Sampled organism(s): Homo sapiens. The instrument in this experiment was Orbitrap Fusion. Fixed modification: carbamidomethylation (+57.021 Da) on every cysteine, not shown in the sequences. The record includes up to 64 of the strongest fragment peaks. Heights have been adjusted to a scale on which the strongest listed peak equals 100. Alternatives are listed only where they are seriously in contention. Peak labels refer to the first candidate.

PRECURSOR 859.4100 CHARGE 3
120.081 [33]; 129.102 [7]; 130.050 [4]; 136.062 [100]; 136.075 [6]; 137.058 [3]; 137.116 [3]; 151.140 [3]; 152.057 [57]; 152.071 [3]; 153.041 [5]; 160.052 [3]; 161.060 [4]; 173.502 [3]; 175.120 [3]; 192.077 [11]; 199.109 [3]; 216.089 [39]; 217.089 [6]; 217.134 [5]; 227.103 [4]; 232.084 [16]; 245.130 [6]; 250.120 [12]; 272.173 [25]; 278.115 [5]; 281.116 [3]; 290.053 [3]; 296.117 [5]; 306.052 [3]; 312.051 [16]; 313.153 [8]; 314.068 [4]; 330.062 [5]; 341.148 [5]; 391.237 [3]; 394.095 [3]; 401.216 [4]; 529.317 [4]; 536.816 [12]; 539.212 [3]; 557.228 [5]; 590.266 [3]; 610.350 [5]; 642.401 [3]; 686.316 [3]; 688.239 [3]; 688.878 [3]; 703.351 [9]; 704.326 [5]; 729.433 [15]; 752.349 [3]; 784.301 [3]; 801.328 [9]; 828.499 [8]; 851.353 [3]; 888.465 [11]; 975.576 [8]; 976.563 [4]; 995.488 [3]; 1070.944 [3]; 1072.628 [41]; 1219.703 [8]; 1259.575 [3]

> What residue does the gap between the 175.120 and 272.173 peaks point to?
The observed gap, 97.053, agrees with the residue mass of proline (P), 97.053.

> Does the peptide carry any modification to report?
Yes, this peptide carries phosphorylation on S4.

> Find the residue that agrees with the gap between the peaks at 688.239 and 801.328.
The gap amounts to 113.089; the matching residue is leucine or isoleucine (L/I) at residue mass 113.084.

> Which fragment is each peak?
175.12 y1 +R
272.17 y2 +P
401.22 y3 +E
529.32 y4 +K
642.40 y5 +L
729.43 y6 +S
828.50 y7 +V
975.58 y8 +F
1072.63 y9 +P
536.82 y9^2+
1219.70 y10 +F
610.35 y10^2+
888.47 y15^2+
278.12 b2 +NY
688.24 b5 +DS(ph)K
801.33 b6 +I
590.27 b5-H3PO4
703.35 b6-H3PO4
784.30 b6-NH3
1259.58 b11-H3PO4
752.35 b13-H3PO4^2+
250.12 a2
341.15 internal PEN
557.23 internal PENSE
120.08 immonium F
136.08 immonium Y
976.56 y8 13C

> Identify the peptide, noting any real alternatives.
NYDS(ph)KIPENSEFPFVSLKEPR
Certainty: 99%
Other candidates: none close

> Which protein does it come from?
Lysine-specific demethylase RSBN1L (RSBN1L, Q6PCB5), residues 312 to 332.

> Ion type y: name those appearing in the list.
y1, y2, y3, y4, y5, y6, y7, y8, y9, y10 and y15.

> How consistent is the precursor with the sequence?
The calculated m/z comes out at 859.4071, for an error of +3.3 ppm.